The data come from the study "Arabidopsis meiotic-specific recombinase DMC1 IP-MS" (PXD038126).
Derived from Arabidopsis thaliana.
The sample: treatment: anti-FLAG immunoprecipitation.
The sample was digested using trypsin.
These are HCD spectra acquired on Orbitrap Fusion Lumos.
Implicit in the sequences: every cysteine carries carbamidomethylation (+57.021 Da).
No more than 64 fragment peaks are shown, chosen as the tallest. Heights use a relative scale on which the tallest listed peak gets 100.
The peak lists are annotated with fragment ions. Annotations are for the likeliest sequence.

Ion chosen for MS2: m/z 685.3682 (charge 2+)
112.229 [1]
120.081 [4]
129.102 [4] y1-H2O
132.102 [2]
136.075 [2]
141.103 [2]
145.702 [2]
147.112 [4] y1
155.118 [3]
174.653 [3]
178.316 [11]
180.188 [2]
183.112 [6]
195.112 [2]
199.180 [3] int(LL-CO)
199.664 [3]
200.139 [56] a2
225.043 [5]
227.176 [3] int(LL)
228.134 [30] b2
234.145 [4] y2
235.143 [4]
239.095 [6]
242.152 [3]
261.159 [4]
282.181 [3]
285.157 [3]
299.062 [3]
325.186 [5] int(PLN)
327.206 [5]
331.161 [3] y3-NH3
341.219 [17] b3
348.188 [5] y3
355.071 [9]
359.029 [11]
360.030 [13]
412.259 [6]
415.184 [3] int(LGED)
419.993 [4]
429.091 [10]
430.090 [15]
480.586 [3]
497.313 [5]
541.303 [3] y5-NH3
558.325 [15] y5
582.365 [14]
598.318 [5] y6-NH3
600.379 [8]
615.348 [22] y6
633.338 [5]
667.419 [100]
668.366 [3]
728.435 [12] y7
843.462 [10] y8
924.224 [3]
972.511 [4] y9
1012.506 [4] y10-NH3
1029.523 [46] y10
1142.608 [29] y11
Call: NLLGEDLGPLNSK [99%]
Modified residues: none
Chemical formula: C59H100N16O21
Theoretical neutral mass: 1368.7249 Da
Precursor error: -2.2 ppm
Neutral mass: 1368.722 Da
Order not shown by the fragments: N1-L2, P9-L10